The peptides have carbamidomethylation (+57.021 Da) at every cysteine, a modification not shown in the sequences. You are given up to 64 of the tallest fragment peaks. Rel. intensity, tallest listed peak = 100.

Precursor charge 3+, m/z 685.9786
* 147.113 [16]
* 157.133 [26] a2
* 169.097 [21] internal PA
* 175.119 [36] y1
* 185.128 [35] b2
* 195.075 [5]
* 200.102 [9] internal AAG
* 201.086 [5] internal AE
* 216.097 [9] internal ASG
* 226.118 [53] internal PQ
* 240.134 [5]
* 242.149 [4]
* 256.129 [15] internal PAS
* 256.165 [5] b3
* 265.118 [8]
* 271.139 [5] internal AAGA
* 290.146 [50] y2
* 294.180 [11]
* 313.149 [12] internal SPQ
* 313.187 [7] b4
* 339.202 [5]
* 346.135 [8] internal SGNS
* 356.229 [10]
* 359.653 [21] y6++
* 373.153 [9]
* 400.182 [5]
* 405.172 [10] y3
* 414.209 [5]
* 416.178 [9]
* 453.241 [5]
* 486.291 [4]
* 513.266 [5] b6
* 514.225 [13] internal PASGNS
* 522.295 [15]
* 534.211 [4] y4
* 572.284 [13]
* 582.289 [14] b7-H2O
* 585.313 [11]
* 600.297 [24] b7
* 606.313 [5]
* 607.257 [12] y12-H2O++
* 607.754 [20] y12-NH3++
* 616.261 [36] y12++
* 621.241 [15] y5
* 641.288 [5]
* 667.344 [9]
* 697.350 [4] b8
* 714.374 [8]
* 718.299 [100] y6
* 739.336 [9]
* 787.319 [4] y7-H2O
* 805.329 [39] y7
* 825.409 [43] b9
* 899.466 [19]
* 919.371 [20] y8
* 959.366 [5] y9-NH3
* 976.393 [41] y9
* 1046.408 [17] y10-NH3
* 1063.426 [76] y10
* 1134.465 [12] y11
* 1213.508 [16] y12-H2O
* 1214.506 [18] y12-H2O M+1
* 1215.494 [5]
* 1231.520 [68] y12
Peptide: LAAGAESPQPASGNSPSEDDR, confident, 99%
PTMs: none | Molecular formula: C82H130N26O36 | Calculated mass: 2054.9141 Da | Precursor mass error: -0.1 ppm | Backbone bonds with an ion: 18 of 20 | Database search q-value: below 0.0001 | Taxon: Mus musculus | Precursor neutral mass: 2054.914 Da | Residues the ladder does not order: L1-A2, A5-E6

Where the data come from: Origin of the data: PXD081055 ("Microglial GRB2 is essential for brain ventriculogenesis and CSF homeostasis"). Biological source: Mus musculus. Sample conditions: material: whole brain; genotype: microglia-specific Grb2 knockout (Cx3cr1-Cre Grb2 fl/fl); health: hydrocephalus. The peptides come from proteins digested with trypsin. Mass spectrometer Q Exactive Plus, fragmentation HCD.